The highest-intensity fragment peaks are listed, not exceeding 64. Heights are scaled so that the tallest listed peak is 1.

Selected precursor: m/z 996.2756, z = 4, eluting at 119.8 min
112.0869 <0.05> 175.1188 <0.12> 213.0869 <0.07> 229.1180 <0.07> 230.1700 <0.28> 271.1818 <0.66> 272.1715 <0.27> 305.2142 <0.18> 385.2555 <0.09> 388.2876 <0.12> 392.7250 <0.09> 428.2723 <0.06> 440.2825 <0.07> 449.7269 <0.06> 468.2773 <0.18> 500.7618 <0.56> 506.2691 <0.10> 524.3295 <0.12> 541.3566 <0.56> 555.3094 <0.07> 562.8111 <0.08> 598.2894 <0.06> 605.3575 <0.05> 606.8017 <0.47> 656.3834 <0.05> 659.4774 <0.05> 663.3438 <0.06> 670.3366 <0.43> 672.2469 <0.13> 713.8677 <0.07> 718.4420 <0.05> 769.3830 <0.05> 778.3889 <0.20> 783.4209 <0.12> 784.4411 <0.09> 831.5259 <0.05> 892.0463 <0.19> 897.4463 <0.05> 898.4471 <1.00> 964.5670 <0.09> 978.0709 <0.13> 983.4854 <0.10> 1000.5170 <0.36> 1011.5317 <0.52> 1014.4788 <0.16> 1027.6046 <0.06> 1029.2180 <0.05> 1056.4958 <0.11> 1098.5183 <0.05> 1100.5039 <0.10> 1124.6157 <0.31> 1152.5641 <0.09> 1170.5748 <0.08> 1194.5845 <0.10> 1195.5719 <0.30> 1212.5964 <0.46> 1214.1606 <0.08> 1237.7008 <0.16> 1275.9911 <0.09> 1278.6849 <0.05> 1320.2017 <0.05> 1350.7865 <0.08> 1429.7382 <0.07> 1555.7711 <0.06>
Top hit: [TMTpro]-YSDIDIILLK[TMTpro]GDVEEDETIPDSEQDIRPR
Confidence: near certain
Chemical formula: C161[13C]14H283N39[15N]4O61
Monoisotopic mass: 3981.0716 Da
Precursor mass error: +0.4 ppm
Backbone bonds with an ion: 23 of 28
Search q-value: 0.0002
Taxon: Homo sapiens
Measured neutral mass: 3981.073 Da
Stretches of unproven order: G11-D12, E14-D16, P20-D21, S22-E23
Annotated peaks:
mz,ion
175.1188,y1+
272.1715,y2+
428.2723,y3+
541.3566,y4+
271.1818,y4++
656.3834,y5+
784.4411,y6+
392.7250,y6++
1000.5170,y8+
500.7618,y8++
1212.5964,y10+
606.8017,y10++
663.3438,y11++
713.8677,y12++
1555.7711,y13+
778.3889,y13++
1014.4788,y17++
1100.5039,y19++
1429.7382,y22++
468.2773,b1+
555.3094,b2+
670.3366,b3+
783.4209,b4+
898.4471,b5+
1011.5317,b6+
1124.6157,b7+
1237.7008,b8+
1350.7865,b9+
892.0463,b10++
978.0709,b12++
1027.6046,b13++
1214.1606,b16++
1278.6849,b17++
524.3295,y4-NH3+
983.4854,y8-NH3+
1098.5183,y9-NH3+
1194.5845,y10-H2O+
1195.5719,y10-NH3+
598.2894,y10-NH3++
769.3830,y13-H2O++
1320.2017,b18-H2O++
440.2825,a1+
213.0869,internal PD
229.1180,internal DI
605.3575,internal K[TMTpro]GD
659.4774,internal LLK[TMTpro]
672.2469,internal PDSEQD
718.4420,internal LK[TMTpro]GD
112.0869,imm(R-NH3)
305.2142,tag ion

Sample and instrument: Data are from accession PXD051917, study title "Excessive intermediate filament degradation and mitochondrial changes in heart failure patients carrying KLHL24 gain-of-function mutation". Species sampled: Homo sapiens. The protein sample was treated with trypsin for digestion. Mass spectrometer: Orbitrap Exploris 480. Fragmentation method: HCD.